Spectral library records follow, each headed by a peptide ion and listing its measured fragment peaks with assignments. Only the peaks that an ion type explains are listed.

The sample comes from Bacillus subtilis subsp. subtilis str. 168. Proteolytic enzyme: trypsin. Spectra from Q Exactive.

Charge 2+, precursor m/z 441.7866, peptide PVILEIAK
[129.102] 11 (y1-H2O)
[130.086] 8 (y1-NH3)
[147.112] 16 (y1)
[169.133] 100 (a2)
[197.128] 43 (b2)
[199.180] 4 (internal-IL-CO)
[218.150] 18 (y2)
[227.175] 11 (internal-IL)
[243.133] 9 (internal-LE)
[310.210] 6 (b3)
[331.233] 12 (y3)
[356.217] 22 (internal-ILE)
[427.253] 7 (internal-LEIA)
[455.284] 6 (internal-VILE)
[460.276] 8 (y4)
[469.300] 4 (internal-ILEI)
[552.335] 4 (b5)
[573.360] 9 (y5)
[686.446] 34 (y6)
[785.507] 13 (y7)
Certainty: 99%

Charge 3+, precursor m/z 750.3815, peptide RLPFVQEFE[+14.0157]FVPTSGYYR
[101.071] 4 (imm(Q))
[102.055] 6 (imm(E))
[120.081] 100 (imm(F))
[136.076] 16 (imm(Y))
[171.113] 7 (internal-PT-CO)
[175.119] 10 (y1)
[199.107] 4 (internal-PT)
[217.135] 3 (internal-PF-CO)
[245.128] 4 (internal-PF)
[258.108] 4 (internal-QE)
[291.132] 4 (internal-FE[+14.0157])
[422.201] 5 (y7++)
[613.385] 3 (b5)
[645.292] 7 (y5)
[746.349] 8 (y6)
[826.374] 4 (y7-NH3)
[843.396] 90 (y7)
[868.412] 2 (y14++)
[870.479] 16 (b7)
[942.468] 5 (y8)
[1017.543] 13 (b8)
[1089.531] 11 (y9)
[1160.605] 13 (b9)
[1279.674] 6 (a10)
[1307.665] 8 (b10)
[1378.746] 3 (a11)
[1406.760] 2 (b11)
Certainty: 90%